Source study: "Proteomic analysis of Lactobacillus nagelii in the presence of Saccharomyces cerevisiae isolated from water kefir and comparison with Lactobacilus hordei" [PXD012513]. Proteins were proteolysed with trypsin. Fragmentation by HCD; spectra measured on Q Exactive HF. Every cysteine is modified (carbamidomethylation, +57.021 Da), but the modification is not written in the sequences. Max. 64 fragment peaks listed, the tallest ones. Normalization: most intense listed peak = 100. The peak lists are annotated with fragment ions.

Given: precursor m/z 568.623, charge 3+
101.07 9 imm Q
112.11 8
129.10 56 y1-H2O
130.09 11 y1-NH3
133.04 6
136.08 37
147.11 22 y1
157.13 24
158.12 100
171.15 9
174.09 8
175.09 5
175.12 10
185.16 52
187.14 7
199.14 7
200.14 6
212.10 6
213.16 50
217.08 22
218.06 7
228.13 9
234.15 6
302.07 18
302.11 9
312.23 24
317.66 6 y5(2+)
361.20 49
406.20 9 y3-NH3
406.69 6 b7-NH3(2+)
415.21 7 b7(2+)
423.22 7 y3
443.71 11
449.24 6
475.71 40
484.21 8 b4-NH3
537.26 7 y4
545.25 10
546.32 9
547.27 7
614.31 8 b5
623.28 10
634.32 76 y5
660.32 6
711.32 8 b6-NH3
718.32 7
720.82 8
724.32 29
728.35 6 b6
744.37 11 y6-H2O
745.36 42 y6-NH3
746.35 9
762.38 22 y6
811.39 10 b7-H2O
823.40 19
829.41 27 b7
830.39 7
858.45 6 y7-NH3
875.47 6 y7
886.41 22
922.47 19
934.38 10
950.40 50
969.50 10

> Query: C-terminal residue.
Lysine, written K.

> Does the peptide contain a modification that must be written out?
None to report.

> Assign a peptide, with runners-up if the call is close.
KEENLNTLQPNFEK - 99%

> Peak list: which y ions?
y1, y3, y4, y5, y6 and y7.

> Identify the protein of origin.
Phenazine biosynthesis protein PhzF (BSQ49_05750, A0A3S6QP23, Liquorilactobacillus hordei), residues 161 to 174.

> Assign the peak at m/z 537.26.
Assignment for m/z 537.26: y4, i.e. the last 4 residues (NFEK), charge 1+.